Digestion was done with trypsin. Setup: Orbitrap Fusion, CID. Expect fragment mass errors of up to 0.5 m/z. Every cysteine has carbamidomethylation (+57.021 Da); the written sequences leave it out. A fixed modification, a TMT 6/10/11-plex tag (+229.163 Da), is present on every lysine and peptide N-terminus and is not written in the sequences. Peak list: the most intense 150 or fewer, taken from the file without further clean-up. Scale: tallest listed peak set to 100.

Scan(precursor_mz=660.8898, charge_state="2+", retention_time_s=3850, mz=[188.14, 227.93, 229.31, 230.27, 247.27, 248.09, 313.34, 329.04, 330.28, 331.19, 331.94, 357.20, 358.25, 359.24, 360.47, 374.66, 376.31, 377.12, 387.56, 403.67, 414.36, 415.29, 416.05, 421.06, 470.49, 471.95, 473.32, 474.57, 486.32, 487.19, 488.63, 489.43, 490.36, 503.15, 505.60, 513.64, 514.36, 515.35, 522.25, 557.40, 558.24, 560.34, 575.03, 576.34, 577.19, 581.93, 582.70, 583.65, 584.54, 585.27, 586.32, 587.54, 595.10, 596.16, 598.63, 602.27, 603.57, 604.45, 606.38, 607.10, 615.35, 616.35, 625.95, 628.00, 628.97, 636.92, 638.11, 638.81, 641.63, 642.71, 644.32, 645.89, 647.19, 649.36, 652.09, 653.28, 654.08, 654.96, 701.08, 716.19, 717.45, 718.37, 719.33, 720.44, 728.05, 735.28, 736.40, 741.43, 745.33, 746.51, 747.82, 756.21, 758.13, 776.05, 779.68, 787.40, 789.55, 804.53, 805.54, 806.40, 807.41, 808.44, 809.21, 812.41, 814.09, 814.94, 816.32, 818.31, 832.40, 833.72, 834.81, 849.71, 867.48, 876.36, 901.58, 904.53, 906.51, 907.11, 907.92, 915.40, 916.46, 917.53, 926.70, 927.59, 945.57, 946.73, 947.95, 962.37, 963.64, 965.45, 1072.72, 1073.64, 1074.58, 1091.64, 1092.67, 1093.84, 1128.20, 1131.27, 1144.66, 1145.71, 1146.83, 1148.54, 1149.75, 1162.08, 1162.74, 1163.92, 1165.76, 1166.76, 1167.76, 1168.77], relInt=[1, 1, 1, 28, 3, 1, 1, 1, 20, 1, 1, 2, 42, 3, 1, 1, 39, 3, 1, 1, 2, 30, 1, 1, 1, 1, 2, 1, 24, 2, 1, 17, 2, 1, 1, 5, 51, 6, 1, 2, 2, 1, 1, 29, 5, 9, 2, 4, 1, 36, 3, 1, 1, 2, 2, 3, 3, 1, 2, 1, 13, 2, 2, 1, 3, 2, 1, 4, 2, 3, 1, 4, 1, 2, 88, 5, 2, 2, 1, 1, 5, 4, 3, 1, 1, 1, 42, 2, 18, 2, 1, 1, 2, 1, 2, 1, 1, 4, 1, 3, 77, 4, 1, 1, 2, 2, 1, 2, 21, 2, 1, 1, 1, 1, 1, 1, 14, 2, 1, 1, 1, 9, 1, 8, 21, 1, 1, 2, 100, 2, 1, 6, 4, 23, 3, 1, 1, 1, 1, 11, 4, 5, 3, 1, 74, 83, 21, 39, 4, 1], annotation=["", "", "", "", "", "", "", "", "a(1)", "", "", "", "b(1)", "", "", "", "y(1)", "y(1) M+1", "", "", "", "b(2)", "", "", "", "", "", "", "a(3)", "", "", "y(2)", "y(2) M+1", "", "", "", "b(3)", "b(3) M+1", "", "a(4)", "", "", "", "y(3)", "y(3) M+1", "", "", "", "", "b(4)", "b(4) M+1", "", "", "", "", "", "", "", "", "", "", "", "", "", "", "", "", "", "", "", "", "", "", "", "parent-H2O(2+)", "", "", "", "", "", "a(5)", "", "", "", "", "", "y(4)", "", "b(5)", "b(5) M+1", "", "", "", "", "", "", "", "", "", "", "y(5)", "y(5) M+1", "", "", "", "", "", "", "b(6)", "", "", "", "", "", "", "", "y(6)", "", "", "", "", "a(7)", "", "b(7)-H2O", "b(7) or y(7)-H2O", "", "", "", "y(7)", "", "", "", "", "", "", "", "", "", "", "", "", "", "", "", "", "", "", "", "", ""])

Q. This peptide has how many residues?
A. A total of 8 residues.

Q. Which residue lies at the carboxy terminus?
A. K = lysine.

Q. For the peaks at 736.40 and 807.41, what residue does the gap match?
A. A residue mass of 71.04, that of alanine (A), matches the observed gap of 71.01.

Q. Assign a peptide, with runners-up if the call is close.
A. QGVACSLK (prob. 99%)

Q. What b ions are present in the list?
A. b1, b2, b3, b4, b5 and b6.

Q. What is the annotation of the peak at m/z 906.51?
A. m/z 906.51, ion y(6), the last 6 residues (VACSLK), charge 1+.

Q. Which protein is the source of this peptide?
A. histidine kinase (PAPYR_5602, A0ABQ8UMS0), residues 898 to 905.